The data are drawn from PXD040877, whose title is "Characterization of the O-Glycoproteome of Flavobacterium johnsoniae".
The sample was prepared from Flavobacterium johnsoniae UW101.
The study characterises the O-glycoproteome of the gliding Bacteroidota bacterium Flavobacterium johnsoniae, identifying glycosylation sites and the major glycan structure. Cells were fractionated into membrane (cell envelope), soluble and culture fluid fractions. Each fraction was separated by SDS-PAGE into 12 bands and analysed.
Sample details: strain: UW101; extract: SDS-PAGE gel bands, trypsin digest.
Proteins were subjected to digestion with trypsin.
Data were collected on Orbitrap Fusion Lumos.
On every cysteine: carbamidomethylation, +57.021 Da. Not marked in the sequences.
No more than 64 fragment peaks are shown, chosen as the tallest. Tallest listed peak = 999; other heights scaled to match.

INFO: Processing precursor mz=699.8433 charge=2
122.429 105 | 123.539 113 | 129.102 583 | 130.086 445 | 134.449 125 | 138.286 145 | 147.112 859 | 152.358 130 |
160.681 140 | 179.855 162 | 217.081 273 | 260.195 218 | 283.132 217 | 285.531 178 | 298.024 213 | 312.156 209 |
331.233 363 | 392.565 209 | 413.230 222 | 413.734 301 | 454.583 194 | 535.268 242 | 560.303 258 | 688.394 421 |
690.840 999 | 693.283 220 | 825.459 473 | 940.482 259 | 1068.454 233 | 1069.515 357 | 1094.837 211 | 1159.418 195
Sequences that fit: {"ESIEDHKNDALK": "99%"}
Modified residues: none | Matched intensity: 72% | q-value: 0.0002 | Source protein: Restriction endonuclease type IV Mrr domain-containing protein (Fjoh_3574, A5FDZ1) | Protein positions: 360-371 | Species: Flavobacterium johnsoniae
Fragment annotation: y1-H2O 129.102; y1-NH3 130.086; y1 147.112; b2 217.081; y2 260.195; b3-H2O 312.156; y3 331.233; y7²⁺ 413.230; y9²⁺ 535.268; y5 560.303; y6 688.394; p-H2O²⁺ 690.840; b6-H2O 693.283; y7 825.459; y8 940.482; b9 1068.454; y9 1069.515